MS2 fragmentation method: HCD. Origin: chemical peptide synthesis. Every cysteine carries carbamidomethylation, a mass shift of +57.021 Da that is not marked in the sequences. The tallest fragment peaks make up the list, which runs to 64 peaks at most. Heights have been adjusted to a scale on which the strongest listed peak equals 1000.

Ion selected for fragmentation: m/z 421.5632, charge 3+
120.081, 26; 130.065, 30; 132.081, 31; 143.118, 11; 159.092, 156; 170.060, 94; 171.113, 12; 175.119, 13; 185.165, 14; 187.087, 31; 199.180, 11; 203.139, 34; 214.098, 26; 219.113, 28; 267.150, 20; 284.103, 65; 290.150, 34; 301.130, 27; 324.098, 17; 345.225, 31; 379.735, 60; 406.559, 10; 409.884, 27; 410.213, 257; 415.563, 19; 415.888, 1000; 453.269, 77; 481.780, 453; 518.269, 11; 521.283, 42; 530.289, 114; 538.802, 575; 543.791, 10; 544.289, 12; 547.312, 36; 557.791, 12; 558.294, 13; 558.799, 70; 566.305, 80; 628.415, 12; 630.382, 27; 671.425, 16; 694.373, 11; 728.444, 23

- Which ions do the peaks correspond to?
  [(120.08, "immonium F"), (143.12, "internal LG-CO"), (159.09, "immonium W"), (171.11, "internal LG"), (175.12, "y1"), (284.10, "b2-NH3"), (301.13, "b2"), (345.23, "y3"), (379.74, "y7++"), (415.56, "parent-H2O+++"), (415.89, "parent-NH3+++"), (453.27, "y8++"), (481.78, "y9++"), (530.29, "y10-NH3++"), (538.80, "y10++")]

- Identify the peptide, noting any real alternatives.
  WNGFGRSLGLR
Confidence in the match: 0.99
Close rivals: nothing close

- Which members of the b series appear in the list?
  b2.